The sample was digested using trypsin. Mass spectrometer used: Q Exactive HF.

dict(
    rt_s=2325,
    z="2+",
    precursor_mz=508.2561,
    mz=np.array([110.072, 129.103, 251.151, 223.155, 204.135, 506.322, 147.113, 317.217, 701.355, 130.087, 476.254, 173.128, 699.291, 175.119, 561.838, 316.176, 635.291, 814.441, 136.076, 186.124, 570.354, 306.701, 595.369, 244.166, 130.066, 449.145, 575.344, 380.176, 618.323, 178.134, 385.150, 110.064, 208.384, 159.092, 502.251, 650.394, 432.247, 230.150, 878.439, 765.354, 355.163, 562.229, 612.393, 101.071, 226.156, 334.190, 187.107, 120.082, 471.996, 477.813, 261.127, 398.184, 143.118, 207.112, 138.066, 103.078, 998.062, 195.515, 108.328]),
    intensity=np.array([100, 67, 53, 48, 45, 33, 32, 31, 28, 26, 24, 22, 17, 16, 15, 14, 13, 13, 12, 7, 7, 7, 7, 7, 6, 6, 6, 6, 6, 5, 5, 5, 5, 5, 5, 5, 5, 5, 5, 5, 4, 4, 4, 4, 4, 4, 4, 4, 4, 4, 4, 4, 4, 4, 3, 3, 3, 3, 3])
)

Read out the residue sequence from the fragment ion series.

The precursor ion at m/z 508.2561 carries charge 2+, so its neutral mass is 1014.498 Da.

Starting from water plus a proton (19.018), the y series reads from the C-terminus:
y1 147.113: +128.095 = K
y2 204.135: +57.022 = G
y3 317.217: +113.082 = L/I
y4 432.247: +115.030 = D
y5 618.323: +186.076 = W
y6 765.354: +147.031 = M(+15.99)
y7 878.439: +113.085 = L/I
Subtracting the last y ion from MH+: 137.07 = H

b series, reading in from the N-terminus, initial value a proton (1.007):
b2 251.151: +250.144 = tentatively H + L/I, order unknown
b3 398.184: +147.033 = M(+15.99)
b5 699.291: +301.107 = tentatively D + W, order unknown
Beyond the last b ion, up to the whole peptide (MH+, less water): 298.20 = unidentified residues

Sequence matched: HLM(+15.99)WDLGK (theoretical mass 1014.496 Da). The ladders do not distinguish L from I.

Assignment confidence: near certain, 99%
Interpreted peaks: 110.072 imm H, 129.103 y1-H2O, 130.087 y1-NH3, 147.113 y1, 159.092 imm W, 186.124 y2-H2O, 187.107 y2-NH3, 204.135 y2, 223.155 a2, 251.151 b2, 261.127 int LM(+15.99), 317.217 y3, 380.176 b3-H2O, 398.184 b3, 432.247 y4, 449.145 int M(+15.99)WD, 476.254 precursor-CH4SO^2, 562.229 int LM(+15.99)WD, 618.323 y5, 635.291 b5-CH4SO, 699.291 b5, 765.354 y6, 814.441 y7-CH4SO, 878.439 y7